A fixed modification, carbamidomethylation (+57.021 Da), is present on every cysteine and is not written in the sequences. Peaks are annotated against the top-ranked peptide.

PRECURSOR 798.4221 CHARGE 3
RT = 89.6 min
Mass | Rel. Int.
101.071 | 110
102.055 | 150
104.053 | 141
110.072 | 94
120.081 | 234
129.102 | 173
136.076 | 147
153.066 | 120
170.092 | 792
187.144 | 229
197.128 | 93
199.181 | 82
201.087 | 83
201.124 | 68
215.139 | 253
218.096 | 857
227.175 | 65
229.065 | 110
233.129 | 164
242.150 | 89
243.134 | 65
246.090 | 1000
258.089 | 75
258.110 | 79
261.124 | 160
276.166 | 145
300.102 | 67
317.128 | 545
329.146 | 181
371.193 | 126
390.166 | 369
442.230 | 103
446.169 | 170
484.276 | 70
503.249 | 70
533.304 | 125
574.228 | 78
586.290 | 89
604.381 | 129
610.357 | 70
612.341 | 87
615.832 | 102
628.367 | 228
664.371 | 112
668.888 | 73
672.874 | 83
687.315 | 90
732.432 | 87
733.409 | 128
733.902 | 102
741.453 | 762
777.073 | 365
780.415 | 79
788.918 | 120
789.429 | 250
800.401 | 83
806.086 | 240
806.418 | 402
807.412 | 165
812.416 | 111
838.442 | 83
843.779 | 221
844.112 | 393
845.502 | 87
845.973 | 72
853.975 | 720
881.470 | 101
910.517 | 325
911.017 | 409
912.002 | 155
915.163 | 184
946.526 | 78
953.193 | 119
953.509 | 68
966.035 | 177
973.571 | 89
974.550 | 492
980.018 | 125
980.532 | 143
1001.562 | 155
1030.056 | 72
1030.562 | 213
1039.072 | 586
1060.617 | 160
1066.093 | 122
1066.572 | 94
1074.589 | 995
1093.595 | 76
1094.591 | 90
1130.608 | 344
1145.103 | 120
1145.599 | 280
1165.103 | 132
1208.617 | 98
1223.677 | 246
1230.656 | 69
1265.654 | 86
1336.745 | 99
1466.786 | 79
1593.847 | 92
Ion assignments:
mz,ion
1060.62,y9+
1223.68,y10+
612.34,y10++
1336.75,y11+
668.89,y11++
733.41,y12++
1593.85,y13+
853.98,y14++
910.52,y15++
974.55,y16++
1039.07,y17++
1074.59,y18++
246.09,b2+
317.13,b3+
446.17,b4+
574.23,b5+
687.32,b6+
800.40,b7+
788.92,y13-NH3++
966.04,y16-NH3++
1030.06,y17-H2O++
1030.56,y17-NH3++
1066.09,y18-NH3++
229.07,b2-NH3+
300.10,b3-NH3+
218.10,a2+
101.07,Q immonium
102.06,E immonium
104.05,M immonium
136.08,Y immonium
911.02,y15++ 13C
Assignment: NMAEQIIQEIYSQ[Deamidated]IQSKKKI
Probability correct: 0.55
Other contenders: NMAEQIIQEIYSQIQ[Deamidated]SKKKI 0.35
Too few site-determining ions to place the modification firmly.

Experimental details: Species of origin: Homo sapiens. Conditions of this sample: extract: K-GG peptide immunoprecipitation; dose: 5 mg protein input. MS2 fragmentation method: HCD.